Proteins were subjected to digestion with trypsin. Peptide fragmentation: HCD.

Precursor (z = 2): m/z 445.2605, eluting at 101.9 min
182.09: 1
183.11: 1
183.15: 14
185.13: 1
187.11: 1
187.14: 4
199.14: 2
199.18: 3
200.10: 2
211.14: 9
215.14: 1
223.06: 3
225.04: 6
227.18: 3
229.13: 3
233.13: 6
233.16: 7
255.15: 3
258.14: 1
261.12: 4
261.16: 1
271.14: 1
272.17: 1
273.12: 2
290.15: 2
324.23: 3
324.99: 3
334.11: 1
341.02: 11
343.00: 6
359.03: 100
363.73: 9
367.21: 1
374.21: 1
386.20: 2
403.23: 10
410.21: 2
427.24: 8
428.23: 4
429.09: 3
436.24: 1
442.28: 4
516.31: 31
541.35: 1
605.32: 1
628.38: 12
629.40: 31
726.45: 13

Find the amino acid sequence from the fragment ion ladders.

Precursor m/z 445.2605, charge 2+, neutral mass 888.506 Da.

y ladder, read from the C-terminal end, beginning with water plus a proton (19.018):
y2 290.15: +271.13 = a mass that would fit D + R
y3 403.23: +113.08 = L/I
y4 516.31: +113.08 = L/I
y5 629.40: +113.09 = L/I
y6 726.45: +97.05 = P
How far from the last y ion to MH+? 163.06 = Y

b series, N-terminal residue first, counted from a proton (1.007):
b2 261.12: +260.11 = a mass that would fit L/I + M(+15.99), or P + Y
b3 374.21: +113.09 = L/I

Combined: YPLLL<gap 271.13>. These steps give only the mass of each gap. Leu and Ile weigh the same, so both are written L.

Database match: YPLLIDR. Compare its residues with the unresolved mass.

- DR: calculated 271.128, observed 271.13
Peptide mass: 888.507 Da (calculated).

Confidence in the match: confident, 99%
Peak labels:
- a(2), 233.13
- b(2), 261.12
- y(2)-17, 273.12
- y(2), 290.15
- int. PLL, 324.23
- y(6)(2+), 363.73
- b(3), 374.21
- y(3)-17, 386.20
- y(3), 403.23
- y(4), 516.31
- y(5), 629.40
- y(6), 726.45